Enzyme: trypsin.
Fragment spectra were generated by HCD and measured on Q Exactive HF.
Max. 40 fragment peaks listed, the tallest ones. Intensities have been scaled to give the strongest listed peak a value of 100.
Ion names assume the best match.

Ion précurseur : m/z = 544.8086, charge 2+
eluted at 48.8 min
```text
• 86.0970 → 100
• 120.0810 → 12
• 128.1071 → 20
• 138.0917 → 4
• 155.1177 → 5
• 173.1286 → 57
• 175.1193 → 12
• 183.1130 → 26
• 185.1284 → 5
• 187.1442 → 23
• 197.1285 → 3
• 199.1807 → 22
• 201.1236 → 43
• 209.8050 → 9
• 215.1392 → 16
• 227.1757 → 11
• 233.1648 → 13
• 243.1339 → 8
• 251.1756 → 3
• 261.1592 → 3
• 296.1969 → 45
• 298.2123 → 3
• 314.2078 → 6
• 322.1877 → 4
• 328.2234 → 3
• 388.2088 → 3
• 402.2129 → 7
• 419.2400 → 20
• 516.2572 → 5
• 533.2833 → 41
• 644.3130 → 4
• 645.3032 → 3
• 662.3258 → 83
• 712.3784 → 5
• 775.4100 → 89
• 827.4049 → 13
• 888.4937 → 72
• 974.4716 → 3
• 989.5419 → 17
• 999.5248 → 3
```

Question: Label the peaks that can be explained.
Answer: [(86.0970, "imm(L/I)"), (120.0810, "imm(F)"), (173.1286, "a2+"), (175.1193, "y1+"), (183.1130, "b2-H2O+"), (187.1442, "int(TL-CO)"), (197.1285, "int(TL-H2O)"), (199.1807, "int(LL-CO)"), (201.1236, "b2+"), (215.1392, "int(TL)"), (227.1757, "int(LL)"), (243.1339, "int(LE)"), (296.1969, "b3-H2O+"), (314.2078, "b3+"), (322.1877, "y2+"), (328.2234, "int(TLL)"), (388.2088, "y6++"), (402.2129, "y3-NH3+"), (419.2400, "y3+"), (516.2572, "y4-NH3+"), (533.2833, "y4+"), (644.3130, "y5-H2O+"), (645.3032, "y5-NH3+"), (662.3258, "y5+"), (775.4100, "y6+"), (888.4937, "y7+"), (989.5419, "y8+")]

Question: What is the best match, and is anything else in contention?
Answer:
1) VTLLENPFR (99%)

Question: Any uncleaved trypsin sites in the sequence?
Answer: No.

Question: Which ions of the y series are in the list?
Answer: y1, y2, y3, y4, y5, y6, y7 and y8.